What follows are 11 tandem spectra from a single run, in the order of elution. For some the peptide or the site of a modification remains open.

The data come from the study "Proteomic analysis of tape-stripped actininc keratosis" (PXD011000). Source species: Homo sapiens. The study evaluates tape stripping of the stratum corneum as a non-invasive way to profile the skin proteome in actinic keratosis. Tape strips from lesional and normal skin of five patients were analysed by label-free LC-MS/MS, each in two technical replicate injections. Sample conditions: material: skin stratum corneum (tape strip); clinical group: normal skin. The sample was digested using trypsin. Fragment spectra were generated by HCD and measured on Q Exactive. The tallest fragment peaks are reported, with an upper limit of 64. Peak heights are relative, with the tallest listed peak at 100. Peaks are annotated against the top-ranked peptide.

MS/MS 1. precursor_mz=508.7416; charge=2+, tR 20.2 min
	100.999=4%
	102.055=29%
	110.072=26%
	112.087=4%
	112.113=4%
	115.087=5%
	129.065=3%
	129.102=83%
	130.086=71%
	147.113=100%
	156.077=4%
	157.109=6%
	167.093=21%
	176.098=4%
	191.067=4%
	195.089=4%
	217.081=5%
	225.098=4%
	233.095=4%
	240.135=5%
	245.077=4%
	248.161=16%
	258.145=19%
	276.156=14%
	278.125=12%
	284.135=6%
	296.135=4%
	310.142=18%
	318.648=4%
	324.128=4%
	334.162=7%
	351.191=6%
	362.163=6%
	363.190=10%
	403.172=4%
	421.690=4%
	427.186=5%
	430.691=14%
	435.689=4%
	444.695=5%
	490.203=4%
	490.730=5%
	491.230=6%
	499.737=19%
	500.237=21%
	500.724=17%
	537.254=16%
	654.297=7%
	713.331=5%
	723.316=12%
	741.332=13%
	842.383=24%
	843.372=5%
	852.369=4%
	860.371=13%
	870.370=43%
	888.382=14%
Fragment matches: 147.11 [y1 +K] | 276.16 [y2 +E] | 363.19 [y3 +S] | 537.25 [y5 +SS] | 860.37 [y7 +H(cam)E] | 430.69 [y7^2+] | 351.19 [b2 +RH(cam)] | 284.14 [b4^2+ +ES] | 654.30 [b5 +S] | 741.33 [b6 +S] | 870.37 [b7 +E] | 435.69 [b7^2+] | 129.10 [y1-H2O] | 130.09 [y1-NH3] | 258.15 [y2-H2O] | 421.69 [y7-H2O^2+] | 334.16 [b2-NH3] | 318.65 [b5-H2O^2+] | 723.32 [b6-H2O] | 362.16 [b6-H2O^2+] | 852.37 [b7-H2O] | 713.33 [a6] | 499.74 [precursor-H2O^2+] | 217.08 [ES internal] | 102.06 [immonium E] | 110.07 [immonium H] | 112.09 [immonium R-NH3] | 500.24 [precursor-H2O^2+ isotope]
Match: RH(cam)ESSSEK, 0.55 / (cam)-RHESSSEK, 0.20
The doubt is over which residue is modified.

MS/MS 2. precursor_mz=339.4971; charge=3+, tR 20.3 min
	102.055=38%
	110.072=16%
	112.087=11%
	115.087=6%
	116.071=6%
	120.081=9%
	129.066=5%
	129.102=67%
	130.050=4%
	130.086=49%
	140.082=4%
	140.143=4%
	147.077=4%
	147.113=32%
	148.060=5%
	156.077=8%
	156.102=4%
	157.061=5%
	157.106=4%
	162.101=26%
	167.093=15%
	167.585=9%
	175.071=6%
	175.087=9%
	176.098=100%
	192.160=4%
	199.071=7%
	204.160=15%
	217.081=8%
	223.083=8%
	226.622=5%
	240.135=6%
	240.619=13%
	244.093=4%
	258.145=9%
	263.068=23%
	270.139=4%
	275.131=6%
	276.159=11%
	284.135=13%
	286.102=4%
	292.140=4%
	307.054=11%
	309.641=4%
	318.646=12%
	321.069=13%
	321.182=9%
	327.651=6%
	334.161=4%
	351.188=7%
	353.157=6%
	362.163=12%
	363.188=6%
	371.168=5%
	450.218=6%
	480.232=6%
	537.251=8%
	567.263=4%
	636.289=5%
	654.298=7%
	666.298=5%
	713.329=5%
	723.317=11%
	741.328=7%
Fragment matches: 147.11 [y1 +K] | 276.16 [y2 +E] | 363.19 [y3 +S] | 450.22 [y4 +S] | 537.25 [y5 +S] | 666.30 [y6 +E] | 351.19 [b2 +(cam)-RH] | 176.10 [b2^2+] | 480.23 [b3 +E] | 240.62 [b3^2+] | 567.26 [b4 +S] | 284.14 [b4^2+] | 654.30 [b5 +S] | 327.65 [b5^2+] | 741.33 [b6 +S] | 371.17 [b6^2+] | 129.10 [y1-H2O] | 130.09 [y1-NH3] | 258.15 [y2-H2O] | 334.16 [b2-NH3] | 167.09 [b2-H2O^2+] | 167.59 [b2-NH3^2+] | 275.13 [b4-H2O^2+] | 636.29 [b5-H2O] | 318.65 [b5-H2O^2+] | 723.32 [b6-H2O] | 362.16 [b6-H2O^2+] | 713.33 [a6] | 147.08 [SS-CO internal] | 157.06 [SS-H2O internal] | 175.07 [SS internal] | 199.07 [ES-H2O internal] | 217.08 [ES internal] | 102.06 [immonium E] | 110.07 [immonium H] | 112.09 [immonium R-NH3]
Match: (cam)-RHESSSEK, 0.55 / RH(cam)ESSSEK, 0.20
The doubt is over which residue is modified.

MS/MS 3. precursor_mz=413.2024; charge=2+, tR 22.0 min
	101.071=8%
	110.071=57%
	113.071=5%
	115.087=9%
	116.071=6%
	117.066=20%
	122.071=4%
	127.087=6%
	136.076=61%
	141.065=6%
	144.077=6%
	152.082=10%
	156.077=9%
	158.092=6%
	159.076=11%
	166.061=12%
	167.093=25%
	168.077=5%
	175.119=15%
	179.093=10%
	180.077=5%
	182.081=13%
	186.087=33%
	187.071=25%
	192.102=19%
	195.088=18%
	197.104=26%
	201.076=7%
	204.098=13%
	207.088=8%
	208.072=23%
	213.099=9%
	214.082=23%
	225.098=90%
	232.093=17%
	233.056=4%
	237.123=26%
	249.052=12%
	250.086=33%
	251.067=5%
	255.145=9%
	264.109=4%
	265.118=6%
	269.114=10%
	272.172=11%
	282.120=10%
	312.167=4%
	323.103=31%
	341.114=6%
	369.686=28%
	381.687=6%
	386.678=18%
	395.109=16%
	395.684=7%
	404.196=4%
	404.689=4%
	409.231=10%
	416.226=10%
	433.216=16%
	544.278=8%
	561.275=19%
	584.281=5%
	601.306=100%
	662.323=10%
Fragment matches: 175.12 [y1 +R] | 272.17 [y2 +P] | 416.23 [y4 +SG] | 601.31 [y6 +GQ] | 369.69 [y7^2+ +H] | 225.10 [b2 +SH] | 282.12 [b3 +G] | 158.09 [y1-NH3] | 255.15 [y2-NH3] | 312.17 [y3-NH3] | 584.28 [y6-NH3] | 207.09 [b2-H2O] | 264.11 [b3-H2O] | 197.10 [a2] | 404.20 [precursor-H2O^2+] | 404.69 [precursor-NH3^2+] | 101.07 [immonium Q] | 110.07 [immonium H]
Match: SHGQSGPR, 0.99

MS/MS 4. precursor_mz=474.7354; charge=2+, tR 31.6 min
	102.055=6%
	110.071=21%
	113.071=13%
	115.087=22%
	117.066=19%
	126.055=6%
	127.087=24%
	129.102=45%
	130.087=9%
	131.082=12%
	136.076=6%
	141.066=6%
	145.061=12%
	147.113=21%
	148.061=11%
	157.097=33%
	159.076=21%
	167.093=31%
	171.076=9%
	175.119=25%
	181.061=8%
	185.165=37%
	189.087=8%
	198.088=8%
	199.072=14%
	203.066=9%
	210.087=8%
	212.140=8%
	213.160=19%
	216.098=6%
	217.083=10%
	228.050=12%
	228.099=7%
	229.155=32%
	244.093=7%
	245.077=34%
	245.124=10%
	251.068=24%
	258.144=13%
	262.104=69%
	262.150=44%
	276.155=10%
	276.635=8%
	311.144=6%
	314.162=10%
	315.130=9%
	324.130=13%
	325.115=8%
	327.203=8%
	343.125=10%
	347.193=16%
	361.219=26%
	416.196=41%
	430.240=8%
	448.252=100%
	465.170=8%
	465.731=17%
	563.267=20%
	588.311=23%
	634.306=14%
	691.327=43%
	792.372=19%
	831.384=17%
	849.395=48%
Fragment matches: 147.11 [y1 +K] | 276.16 [y2 +E] | 347.19 [y3 +A] | 563.27 [y5 +SE] | 634.31 [y6 +A] | 691.33 [y7 +G] | 792.37 [y8 +T] | 849.40 [y9 +G] | 157.10 [b2 +VG] | 258.14 [b3 +T] | 130.09 [y1-NH3] | 831.38 [y9-H2O] | 416.20 [y9-H2O^2+] | 129.10 [a2] | 465.73 [precursor-H2O^2+] | 198.09 [GTG-H2O internal] | 216.10 [GTG internal] | 102.06 [immonium E]
Match: VGTGASEAEK, 0.99

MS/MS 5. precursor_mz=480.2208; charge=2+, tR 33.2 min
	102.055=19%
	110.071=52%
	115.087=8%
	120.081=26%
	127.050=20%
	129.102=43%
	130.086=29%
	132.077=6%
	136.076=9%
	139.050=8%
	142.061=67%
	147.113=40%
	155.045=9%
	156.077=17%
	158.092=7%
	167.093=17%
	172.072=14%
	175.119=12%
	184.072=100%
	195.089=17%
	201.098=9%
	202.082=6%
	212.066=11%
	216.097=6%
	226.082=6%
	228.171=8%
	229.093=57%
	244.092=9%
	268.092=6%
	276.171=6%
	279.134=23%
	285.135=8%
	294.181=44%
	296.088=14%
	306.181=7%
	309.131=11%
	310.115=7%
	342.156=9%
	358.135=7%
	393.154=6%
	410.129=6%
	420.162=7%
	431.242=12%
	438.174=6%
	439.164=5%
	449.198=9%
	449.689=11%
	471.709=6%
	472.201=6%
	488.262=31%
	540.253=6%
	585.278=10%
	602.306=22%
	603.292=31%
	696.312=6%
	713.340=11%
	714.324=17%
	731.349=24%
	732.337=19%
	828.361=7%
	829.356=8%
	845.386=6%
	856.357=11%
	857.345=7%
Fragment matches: 147.11 [y1 +K] | 294.18 [y2 +F] | 431.24 [y3 +H] | 488.26 [y4 +G] | 602.31 [y5 +N] | 731.35 [y6 +E] | 845.39 [y7 +N] | 229.09 [b2 +(cam)-GN] | 358.14 [b3 +E] | 129.10 [y1-H2O] | 130.09 [y1-NH3] | 276.17 [y2-H2O] | 585.28 [y5-NH3] | 713.34 [y6-H2O] | 714.32 [y6-NH3] | 828.36 [y7-NH3] | 212.07 [b2-NH3] | 201.10 [a2] | 471.71 [precursor-NH3^2+] | 309.13 [NGH internal] | 342.16 [GHF internal] | 438.17 [ENGH internal] | 102.06 [immonium E] | 110.07 [immonium H] | 120.08 [immonium F]
Match: (cam)-GNENGHFK, 0.85

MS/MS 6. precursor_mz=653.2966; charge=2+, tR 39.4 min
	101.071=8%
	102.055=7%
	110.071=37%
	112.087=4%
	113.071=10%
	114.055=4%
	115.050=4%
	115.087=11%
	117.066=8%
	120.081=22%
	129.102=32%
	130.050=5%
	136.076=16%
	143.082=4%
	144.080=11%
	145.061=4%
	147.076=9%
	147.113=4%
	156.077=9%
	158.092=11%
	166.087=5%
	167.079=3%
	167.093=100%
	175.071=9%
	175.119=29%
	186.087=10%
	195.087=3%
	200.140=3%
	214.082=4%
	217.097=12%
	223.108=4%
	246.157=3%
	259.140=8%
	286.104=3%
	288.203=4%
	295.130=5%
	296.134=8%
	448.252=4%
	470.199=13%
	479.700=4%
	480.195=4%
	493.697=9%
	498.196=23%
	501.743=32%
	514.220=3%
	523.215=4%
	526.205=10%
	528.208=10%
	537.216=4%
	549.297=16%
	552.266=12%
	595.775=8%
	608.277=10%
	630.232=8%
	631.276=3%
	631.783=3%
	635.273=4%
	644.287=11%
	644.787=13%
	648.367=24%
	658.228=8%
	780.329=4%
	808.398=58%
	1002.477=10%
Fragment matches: 175.12 [y1 +R] | 448.25 [y4 +TAT] | 549.30 [y5 +T] | 648.37 [y6 +V] | 808.40 [y7 +C(cam)] | 1002.48 [y8 +H(cam)] | 501.74 [y8^2+] | 552.27 [y9^2+ +T] | 498.20 [b4] | 658.23 [b5 +C(cam)] | 480.20 [b8^2+ +VTT] | 158.09 [y1-NH3] | 259.14 [y2-NH3] | 286.10 [b3-H2O] | 175.07 [a2] | 470.20 [a4] | 630.23 [a5] | 644.29 [precursor-H2O^2+] | 644.79 [precursor-NH3^2+] | 296.13 [TH(cam) internal] | 110.07 [immonium H] | 112.09 [immonium R-NH3]
Match: DSTH(cam)C(cam)VTTATR, 0.90

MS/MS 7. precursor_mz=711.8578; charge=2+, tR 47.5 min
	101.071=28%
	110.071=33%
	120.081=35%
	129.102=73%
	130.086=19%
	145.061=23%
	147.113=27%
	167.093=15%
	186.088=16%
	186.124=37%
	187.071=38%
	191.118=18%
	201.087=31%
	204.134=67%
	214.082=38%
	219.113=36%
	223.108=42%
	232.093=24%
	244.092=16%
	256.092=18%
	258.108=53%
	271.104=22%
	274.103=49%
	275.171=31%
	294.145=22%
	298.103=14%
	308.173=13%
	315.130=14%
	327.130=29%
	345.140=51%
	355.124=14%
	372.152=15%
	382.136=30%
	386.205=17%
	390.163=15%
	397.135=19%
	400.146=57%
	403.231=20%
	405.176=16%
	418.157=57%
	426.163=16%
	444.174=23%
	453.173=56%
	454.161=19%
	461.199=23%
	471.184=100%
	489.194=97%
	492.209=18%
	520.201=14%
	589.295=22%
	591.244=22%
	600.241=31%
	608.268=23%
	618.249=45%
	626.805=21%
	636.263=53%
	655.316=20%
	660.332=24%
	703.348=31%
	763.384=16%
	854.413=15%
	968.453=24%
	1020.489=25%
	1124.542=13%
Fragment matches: 147.11 [y1 +K] | 204.13 [y2 +G] | 275.17 [y3 +A] | 403.23 [y4 +Q] | 589.30 [y6 +AD] | 660.33 [y7 +A] | 854.41 [y8 +H(cam)] | 968.45 [y9 +N] | 1124.54 [y11 +GV] | 626.81 [y12^2+ +Q] | 655.32 [y13^2+ +G] | 763.38 [b7] | 1020.49 [b10 +AAD] | 129.10 [y1-H2O] | 130.09 [y1-NH3] | 186.12 [y2-H2O] | 386.21 [y4-NH3] | 703.35 [precursor-NH3^2+] | 258.11 [AAD internal] | 315.13 [ADQ internal] | 372.15 [DQAG internal] | 101.07 [immonium Q] | 110.07 [immonium H]
Match: LGQGVNH(cam)AADQAGK, 0.90

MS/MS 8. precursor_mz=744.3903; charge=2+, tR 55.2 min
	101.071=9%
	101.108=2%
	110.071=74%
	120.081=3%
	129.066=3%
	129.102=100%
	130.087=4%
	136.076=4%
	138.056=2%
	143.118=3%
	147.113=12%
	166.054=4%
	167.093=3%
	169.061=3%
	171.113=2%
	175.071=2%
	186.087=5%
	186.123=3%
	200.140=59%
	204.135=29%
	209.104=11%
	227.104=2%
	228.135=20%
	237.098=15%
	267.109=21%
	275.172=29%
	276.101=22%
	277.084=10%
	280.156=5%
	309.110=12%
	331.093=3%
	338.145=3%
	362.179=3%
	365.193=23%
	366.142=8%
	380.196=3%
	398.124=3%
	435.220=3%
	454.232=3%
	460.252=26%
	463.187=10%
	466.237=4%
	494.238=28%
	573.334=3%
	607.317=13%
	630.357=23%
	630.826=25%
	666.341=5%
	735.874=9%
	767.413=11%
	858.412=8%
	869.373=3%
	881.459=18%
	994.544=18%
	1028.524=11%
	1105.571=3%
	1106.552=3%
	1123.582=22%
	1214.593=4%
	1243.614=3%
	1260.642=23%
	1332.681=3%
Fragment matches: 147.11 [y1 +K] | 204.14 [y2 +G] | 275.17 [y3 +A] | 460.25 [y5 +GQ] | 573.33 [y6 +I] | 630.36 [y7 +G] | 767.41 [y8 +H] | 881.46 [y9 +N] | 994.54 [y10 +I] | 1123.58 [y11 +E] | 1260.64 [y12 +H] | 630.83 [y12^2+] | 666.34 [y13^2+ +A] | 228.14 [b2 +(cam)-VA] | 365.19 [b3 +H] | 494.24 [b4 +E] | 607.32 [b5 +I] | 858.41 [b7 +NH] | 1028.52 [b9 +GI] | 130.09 [y1-NH3] | 186.12 [y2-H2O] | 1105.57 [y11-H2O] | 1106.55 [y11-NH3] | 1243.61 [y12-NH3] | 129.10 [a1] | 200.14 [a2] | 466.24 [a4] | 735.87 [precursor-NH3^2+] | 129.07 [AG internal] | 143.12 [GI-CO internal] | 171.11 [GI internal] | 186.09 [GQ internal] | 209.10 [AH internal] | 267.11 [HE internal] | 338.15 [AHE internal] | 101.07 [immonium Q] | 101.11 [immonium K] | 110.07 [immonium H]
Match: (cam)-VAHEINHGIGQAGK, 0.90

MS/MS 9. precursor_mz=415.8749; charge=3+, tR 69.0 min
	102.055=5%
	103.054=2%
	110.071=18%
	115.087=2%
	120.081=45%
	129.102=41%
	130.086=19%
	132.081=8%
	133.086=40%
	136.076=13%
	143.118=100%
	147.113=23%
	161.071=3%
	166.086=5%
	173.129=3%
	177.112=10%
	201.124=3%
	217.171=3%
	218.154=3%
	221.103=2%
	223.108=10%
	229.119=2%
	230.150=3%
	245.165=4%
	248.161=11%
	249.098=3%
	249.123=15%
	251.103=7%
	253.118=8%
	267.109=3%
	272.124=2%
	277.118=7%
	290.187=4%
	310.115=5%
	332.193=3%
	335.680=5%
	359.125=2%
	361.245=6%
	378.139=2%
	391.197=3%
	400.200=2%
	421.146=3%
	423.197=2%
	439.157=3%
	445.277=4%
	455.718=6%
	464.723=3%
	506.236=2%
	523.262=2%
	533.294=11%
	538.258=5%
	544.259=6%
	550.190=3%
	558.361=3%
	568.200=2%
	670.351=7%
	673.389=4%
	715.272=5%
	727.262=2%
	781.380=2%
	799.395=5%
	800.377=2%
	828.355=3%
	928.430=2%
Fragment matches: 147.11 [y1 +K] | 248.16 [y2 +T] | 361.25 [y3 +L] | 533.29 [y5 +GD] | 670.35 [y6 +H] | 335.68 [y6^2+] | 799.40 [y7 +E] | 400.20 [y7^2+] | 928.43 [y8 +E] | 464.72 [y8^2+] | 538.26 [y9^2+ +F] | 129.10 [y1-H2O] | 130.09 [y1-NH3] | 230.15 [y2-H2O] | 781.38 [y7-H2O] | 391.20 [y7-H2O^2+] | 455.72 [y8-H2O^2+] | 143.12 [a1] | 290.19 [a2] | 201.12 [DL-CO internal] | 229.12 [DL internal] | 249.10 [EH-H2O internal] | 249.12 [FE-CO internal] | 267.11 [EH internal] | 277.12 [FE internal] | 310.12 [HGD internal] | 423.20 [HGDL internal] | 439.16 [EHGD internal] | 102.06 [immonium E] | 110.07 [immonium H] | 120.08 [immonium F]
Match: (cam)-IFEEHGDLTK, 0.90

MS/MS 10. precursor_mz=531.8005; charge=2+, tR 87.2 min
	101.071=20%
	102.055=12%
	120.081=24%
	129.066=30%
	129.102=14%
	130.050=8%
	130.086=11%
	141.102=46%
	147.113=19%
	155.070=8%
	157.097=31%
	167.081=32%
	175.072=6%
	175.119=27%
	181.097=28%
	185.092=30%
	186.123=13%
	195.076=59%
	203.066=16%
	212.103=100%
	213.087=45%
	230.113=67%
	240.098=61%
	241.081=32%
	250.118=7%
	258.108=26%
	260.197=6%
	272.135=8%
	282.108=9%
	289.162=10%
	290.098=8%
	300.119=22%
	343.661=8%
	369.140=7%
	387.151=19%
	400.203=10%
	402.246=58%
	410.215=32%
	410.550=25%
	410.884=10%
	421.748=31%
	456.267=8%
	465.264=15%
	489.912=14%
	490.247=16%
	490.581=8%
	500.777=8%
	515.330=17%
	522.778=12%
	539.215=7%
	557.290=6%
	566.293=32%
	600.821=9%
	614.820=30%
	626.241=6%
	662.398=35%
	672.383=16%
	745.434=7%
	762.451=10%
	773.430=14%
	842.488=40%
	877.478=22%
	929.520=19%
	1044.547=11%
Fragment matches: 147.11 [y1 +K] | 260.20 [y2 +L] | 762.45 [y6] | 877.48 [y7 +D] | 186.12 [b1 +(cam)-K] | 129.10 [y1-H2O] | 130.09 [y1-NH3] | 101.07 [immonium Q] | 120.08 [immonium F]
Match: (cam)-KDLQNFLK, 0.35 / K(cam)DLQNFLK, 0.05
The doubt is over which residue is modified.

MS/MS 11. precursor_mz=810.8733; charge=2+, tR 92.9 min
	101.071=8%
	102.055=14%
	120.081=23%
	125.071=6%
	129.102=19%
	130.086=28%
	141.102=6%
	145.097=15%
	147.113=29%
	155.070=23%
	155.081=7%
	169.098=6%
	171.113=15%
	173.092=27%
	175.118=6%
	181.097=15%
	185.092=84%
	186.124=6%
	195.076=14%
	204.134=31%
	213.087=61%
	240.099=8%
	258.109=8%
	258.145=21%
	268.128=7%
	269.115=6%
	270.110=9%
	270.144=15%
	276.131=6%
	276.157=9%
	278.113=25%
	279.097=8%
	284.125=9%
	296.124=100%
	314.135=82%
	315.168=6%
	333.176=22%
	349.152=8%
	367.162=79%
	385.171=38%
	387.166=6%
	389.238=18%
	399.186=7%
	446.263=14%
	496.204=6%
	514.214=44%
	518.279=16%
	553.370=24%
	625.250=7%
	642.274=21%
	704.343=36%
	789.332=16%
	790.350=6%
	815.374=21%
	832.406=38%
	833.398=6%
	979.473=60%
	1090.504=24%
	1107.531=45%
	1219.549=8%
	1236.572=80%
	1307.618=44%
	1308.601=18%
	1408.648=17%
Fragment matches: 147.11 [y1 +K] | 276.16 [y2 +E] | 389.24 [y3 +L] | 518.28 [y4 +E] | 704.34 [y5 +E(cam)] | 832.41 [y6 +Q] | 979.47 [y7 +F] | 1107.53 [y8 +Q] | 1236.57 [y9 +E] | 1307.62 [y10 +A] | 1408.65 [y11 +T] | 213.09 [b2 +DP] | 314.14 [b3 +T] | 385.17 [b4 +A] | 514.21 [b5 +E] | 642.27 [b6 +Q] | 789.33 [b7 +F] | 129.10 [y1-H2O] | 130.09 [y1-NH3] | 258.15 [y2-H2O] | 815.37 [y6-NH3] | 1090.50 [y8-NH3] | 1219.55 [y9-NH3] | 195.08 [b2-H2O] | 296.12 [b3-H2O] | 367.16 [b4-H2O] | 496.20 [b5-H2O] | 625.25 [b6-NH3] | 185.09 [a2] | 145.10 [TA-CO internal] | 155.08 [TA-H2O internal] | 173.09 [TA internal] | 240.10 [EQ-H2O internal] | 258.11 [EQ internal] | 270.14 [PTA internal] | 399.19 [PTAE internal] | 101.07 [immonium Q] | 102.06 [immonium E] | 120.08 [immonium F]
Match: DPTAEQFQE(cam)ELEK, 0.70